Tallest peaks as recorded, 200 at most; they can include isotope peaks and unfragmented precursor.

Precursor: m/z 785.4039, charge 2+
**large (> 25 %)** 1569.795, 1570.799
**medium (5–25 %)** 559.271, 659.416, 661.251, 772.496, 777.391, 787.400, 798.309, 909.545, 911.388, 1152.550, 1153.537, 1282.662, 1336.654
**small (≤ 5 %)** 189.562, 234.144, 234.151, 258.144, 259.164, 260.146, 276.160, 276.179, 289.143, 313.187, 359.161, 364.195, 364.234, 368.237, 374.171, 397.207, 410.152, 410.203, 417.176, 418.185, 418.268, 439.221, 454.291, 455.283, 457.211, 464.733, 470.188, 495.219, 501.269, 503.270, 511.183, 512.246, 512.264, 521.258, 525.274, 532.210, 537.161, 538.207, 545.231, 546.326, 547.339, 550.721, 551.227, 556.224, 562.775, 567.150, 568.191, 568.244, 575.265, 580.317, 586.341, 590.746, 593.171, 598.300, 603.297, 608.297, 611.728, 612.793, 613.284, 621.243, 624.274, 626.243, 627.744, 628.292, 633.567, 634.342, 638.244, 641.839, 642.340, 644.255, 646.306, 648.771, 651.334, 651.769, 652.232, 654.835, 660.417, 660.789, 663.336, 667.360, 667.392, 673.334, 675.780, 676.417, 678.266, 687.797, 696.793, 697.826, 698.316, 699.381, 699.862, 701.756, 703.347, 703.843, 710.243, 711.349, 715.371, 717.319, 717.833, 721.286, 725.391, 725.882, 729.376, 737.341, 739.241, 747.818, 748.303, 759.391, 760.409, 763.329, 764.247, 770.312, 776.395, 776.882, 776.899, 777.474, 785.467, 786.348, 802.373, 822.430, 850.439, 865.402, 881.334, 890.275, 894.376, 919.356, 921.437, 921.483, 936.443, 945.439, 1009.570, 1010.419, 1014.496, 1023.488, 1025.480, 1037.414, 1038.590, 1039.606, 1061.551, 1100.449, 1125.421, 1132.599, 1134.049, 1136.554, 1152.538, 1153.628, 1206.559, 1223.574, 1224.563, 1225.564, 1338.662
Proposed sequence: C[Propionamide]LEDEHLLQAISK, 0.99
Modifications: propionamide on C1 | Elemental formula: C67H112N18O23S | Theoretical neutral mass: 1568.7868 Da | Error: +4.1 ppm | Share of listed intensity explained: 55% | Bonds covered: 10 of 12 | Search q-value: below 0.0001 | From protein: Phosphatidylinositol-3,5-bisphosphate 3-phosphatase MTMR6 (MTMR6, Q9Y217) | Organism: Homo sapiens | Precursor neutral mass: 1568.793 Da
Fragment annotation: y2 +SK at 234.144; y4 +AI at 418.268; y5 +Q at 546.326; y6 +L at 659.416; y7 +L at 772.496; y8 +H at 909.545; y8++ at 455.283; y9 +E at 1038.590; y10 +D at 1153.628; y11 +E at 1282.662; y11++ at 641.839; b3 +C[Propionamide]LE at 417.176; b4 +D at 532.210; b5 +E at 661.251; b6 +H at 798.309; b7 +L at 911.388; b9 +LQ at 1152.538; b10 +A at 1223.574; b11 +I at 1336.654; b10-NH3 at 1206.559; b12-H2O++ at 703.347; b12-NH3++ at 703.843; a2 at 260.146; a6 at 770.312; prec-H2O++ at 776.395; prec-NH3++ at 776.882; prec at 1569.795; int. LQA at 313.187; int. HLL at 364.234; int. DEHL at 495.219; int. EDEH at 511.183; y6 isotope at 660.417; prec-H2O++ isotope at 776.899; prec-NH3++ isotope at 777.391; prec isotope at 1570.799

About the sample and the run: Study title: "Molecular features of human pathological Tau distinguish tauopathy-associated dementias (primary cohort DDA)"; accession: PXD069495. Organism of origin: Homo sapiens. Conditions of this sample: material: cerebral cortex; clinical group: chronic traumatic encephalopathy; extract: sarkosyl-insoluble fraction. The digest was prepared with trypsin. What were the spectra measured on? timsTOF Pro.